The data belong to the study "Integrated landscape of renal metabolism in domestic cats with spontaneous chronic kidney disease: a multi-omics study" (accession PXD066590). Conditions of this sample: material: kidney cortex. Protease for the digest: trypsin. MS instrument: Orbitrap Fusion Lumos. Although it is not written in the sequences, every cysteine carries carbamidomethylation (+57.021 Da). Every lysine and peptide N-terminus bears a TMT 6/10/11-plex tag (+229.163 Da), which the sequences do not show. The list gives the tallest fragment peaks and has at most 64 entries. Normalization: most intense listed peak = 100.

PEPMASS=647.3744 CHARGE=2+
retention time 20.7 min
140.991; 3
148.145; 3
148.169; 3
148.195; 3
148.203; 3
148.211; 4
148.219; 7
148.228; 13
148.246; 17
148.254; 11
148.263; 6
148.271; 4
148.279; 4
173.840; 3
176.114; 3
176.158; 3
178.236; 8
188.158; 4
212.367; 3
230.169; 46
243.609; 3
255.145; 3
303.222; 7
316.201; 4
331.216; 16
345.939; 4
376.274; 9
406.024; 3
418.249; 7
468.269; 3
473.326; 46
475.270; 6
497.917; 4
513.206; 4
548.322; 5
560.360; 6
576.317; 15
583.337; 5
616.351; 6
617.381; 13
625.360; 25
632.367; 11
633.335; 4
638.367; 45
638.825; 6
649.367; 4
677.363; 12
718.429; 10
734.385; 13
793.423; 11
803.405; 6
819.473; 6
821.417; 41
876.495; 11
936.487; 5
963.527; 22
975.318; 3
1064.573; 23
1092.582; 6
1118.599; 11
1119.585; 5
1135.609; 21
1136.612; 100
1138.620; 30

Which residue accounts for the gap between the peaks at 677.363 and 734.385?
Delta = 57.022; match: glycine (G) (residue mass 57.021).

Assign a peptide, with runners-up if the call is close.
TSGTTGSPK
ID confidence: 99%
Close rivals: n/a

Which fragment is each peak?
tag ion: 230.169
a1: 303.222
b1: 331.216
y1: 376.274
b2: 418.249
y2: 473.326
b3: 475.270
a4: 548.322
y3: 560.360
b4: 576.317
y4: 617.381
prec-H2O++: 638.367
a5: 649.367
b5: 677.363
y5: 718.429
b6: 734.385
a7: 793.423
b7-H2O: 803.405
y6: 819.473
b7: 821.417
y7: 876.495
y8: 963.527

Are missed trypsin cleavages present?
None were missed.

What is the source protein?
Long-chain-fatty-acid--CoA ligase ACSBG1 (ACSBG1, A0ABI7Z3X1), residues 350 to 358 (not unique: other genes encoding it, 1).

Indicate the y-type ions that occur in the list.
y1, y2, y3, y4, y5, y6, y7 and y8.